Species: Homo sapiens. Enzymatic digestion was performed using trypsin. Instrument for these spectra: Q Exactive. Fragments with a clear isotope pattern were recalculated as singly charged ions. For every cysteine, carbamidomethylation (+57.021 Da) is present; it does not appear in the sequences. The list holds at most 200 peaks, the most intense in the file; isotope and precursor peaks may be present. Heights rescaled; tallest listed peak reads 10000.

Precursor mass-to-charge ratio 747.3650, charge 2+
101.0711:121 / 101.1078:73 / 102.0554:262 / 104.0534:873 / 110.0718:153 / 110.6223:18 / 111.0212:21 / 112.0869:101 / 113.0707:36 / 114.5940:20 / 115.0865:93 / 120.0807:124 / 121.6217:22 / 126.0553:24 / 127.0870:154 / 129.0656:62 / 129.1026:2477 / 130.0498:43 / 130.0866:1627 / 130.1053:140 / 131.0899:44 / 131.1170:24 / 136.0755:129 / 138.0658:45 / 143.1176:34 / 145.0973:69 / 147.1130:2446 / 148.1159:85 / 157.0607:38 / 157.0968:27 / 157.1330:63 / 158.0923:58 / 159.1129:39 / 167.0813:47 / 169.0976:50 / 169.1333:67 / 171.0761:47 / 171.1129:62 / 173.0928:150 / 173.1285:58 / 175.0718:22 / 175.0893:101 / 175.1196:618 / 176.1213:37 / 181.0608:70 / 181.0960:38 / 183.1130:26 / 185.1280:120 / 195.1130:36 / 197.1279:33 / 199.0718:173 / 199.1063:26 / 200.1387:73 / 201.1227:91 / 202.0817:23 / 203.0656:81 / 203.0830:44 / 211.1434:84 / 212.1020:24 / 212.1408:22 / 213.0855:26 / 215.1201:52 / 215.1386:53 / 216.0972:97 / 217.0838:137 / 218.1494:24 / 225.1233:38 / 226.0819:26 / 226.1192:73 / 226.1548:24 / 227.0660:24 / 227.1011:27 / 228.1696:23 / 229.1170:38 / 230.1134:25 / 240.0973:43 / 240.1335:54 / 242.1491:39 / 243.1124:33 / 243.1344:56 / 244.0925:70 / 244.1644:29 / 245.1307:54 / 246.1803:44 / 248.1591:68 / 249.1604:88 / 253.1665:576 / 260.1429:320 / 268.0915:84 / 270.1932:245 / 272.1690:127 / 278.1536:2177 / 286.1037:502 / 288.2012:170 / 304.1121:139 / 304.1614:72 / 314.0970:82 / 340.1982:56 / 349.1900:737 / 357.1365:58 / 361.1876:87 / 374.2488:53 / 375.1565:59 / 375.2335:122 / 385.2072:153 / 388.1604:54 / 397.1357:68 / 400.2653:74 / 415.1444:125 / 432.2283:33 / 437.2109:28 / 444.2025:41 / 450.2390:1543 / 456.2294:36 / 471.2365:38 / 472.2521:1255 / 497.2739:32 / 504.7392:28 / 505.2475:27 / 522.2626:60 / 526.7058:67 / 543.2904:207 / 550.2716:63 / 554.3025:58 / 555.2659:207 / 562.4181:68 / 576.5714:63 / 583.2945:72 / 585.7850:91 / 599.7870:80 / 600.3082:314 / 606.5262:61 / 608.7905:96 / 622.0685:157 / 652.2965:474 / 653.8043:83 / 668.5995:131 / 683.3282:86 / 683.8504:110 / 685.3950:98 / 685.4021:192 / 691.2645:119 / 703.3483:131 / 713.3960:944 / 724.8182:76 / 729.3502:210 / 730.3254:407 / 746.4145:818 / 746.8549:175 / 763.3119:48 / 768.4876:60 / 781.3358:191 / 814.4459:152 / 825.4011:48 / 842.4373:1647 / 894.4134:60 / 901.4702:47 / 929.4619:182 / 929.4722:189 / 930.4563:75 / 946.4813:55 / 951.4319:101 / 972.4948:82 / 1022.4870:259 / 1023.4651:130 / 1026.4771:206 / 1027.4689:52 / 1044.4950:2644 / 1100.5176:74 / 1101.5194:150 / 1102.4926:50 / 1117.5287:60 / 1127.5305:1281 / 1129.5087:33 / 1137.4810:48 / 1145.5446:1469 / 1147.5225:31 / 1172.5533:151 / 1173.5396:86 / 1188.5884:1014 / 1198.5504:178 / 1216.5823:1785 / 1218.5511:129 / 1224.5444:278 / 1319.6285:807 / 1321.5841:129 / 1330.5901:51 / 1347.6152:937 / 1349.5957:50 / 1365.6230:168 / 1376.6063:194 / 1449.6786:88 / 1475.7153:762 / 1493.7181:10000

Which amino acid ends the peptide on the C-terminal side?
K (lysine).

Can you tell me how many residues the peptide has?
Residues: 14.

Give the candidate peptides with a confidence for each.
LRSDAGLESDTAMK - confident

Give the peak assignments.
int AG-CO = 101.0711, imm K = 101.1078, imm E = 102.0554, imm M = 104.0534, imm R-NH3 = 112.0869, int AG = 129.0656, y1-H2O = 129.1026, y1-NH3 = 130.0866, y1-H2O 13C = 130.1053, y1-NH3 13C = 131.0899, int GL-CO = 143.1176, int TA-CO = 145.0973, y1 = 147.1130, y1 13C = 148.1159, int GL = 171.1129, int TA = 173.0928, int SD-CO = 175.0718, int AM-CO = 175.0893, int ES-H2O = 199.0718, int SD = 203.0656, int AM = 203.0830, int LE-CO = 215.1386, int ES = 217.0838, int LE-H2O = 225.1233, int AGL = 242.1491, int LE = 243.1344, int DAG = 244.0925, b2-NH3 = 253.1665, y2-H2O = 260.1429, b2 = 270.1932, y2 = 278.1536, int SDT-H2O = 286.1037, int SDT = 304.1121, b3-NH3 = 340.1982, y3 = 349.1900, y4-H2O = 432.2283, y4 = 450.2390, b9-H2O(2+) = 456.2294, b4 = 472.2521, b5 = 543.2904, b12-H2O(2+) = 599.7870, b6 = 600.3082, b12(2+) = 608.7905, y6 = 652.2965, a7 = 685.4021, b7 = 713.3960, y7 = 781.3358, a8 = 814.4459, b8-NH3 = 825.4011, b8 = 842.4373, a9 = 901.4702, b9 = 929.4722, y10 = 1022.4870, b10-H2O = 1026.4771, b10 = 1044.4950, b11-H2O = 1127.5305, b11 = 1145.5446, a12 = 1188.5884, b12 = 1216.5823, y12 = 1224.5444, a13 = 1319.6285, b13-NH3 = 1330.5901, b13 = 1347.6152